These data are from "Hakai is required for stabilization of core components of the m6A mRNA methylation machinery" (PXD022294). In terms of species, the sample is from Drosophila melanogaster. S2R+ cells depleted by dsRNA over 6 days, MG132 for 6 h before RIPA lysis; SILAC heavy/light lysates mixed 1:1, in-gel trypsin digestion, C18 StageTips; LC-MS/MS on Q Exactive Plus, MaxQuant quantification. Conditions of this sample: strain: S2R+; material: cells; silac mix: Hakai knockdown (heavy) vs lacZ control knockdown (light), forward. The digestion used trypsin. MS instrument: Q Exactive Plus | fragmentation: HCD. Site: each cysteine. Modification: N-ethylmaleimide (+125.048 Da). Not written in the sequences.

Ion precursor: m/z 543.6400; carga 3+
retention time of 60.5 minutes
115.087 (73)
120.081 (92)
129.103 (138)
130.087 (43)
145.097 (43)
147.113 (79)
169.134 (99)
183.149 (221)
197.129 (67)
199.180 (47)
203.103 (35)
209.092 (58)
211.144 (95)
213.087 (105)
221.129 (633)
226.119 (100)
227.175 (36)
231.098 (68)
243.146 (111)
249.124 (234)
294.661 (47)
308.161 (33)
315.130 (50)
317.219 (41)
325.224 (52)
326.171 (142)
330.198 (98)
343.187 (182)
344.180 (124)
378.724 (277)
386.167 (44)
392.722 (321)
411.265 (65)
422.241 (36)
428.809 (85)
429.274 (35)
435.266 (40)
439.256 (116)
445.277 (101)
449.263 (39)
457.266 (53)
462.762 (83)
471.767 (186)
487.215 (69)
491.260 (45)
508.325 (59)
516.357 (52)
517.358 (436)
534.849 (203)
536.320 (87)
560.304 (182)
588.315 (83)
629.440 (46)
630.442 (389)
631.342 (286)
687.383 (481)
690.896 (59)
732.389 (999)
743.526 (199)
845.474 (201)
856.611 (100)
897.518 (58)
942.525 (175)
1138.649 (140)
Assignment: TFNKPVPITADQAVK
Reliability: 99%
Alternative assignments: n/a
Modifications: none; Chemical formula: C74H121N19O22; Precursor error: +3.0 ppm; Matched intensity: 61%; Backbone bonds with an ion: 11 of 14; Protein: Dolichyl-diphosphooligosaccharide--protein glycosyltransferase subunit 2 (OstDelta, Q7K110); Neutral mass: 1627.898 Da
Peak identities:
147.113: y1
317.219: y3
445.277: y4
560.304: y5
631.342: y6
732.389: y7
845.474: y8
942.525: y9
471.767: y9++
1138.649: y11
690.896: y13++
249.124: b2
491.260: b4
588.315: b5
294.661: b5++
687.383: b6
392.722: b7++
897.518: b8
449.263: b8++
129.103: y1-H2O
130.087: y1-NH3
462.762: y9-H2O++
221.129: a2
169.134: internal PV-CO
183.149: internal PI-CO
197.129: internal PV
211.144: internal PI
243.146: internal NK
315.130: internal ADQ
325.224: internal KPV
386.167: internal ADQA
120.081: immonium F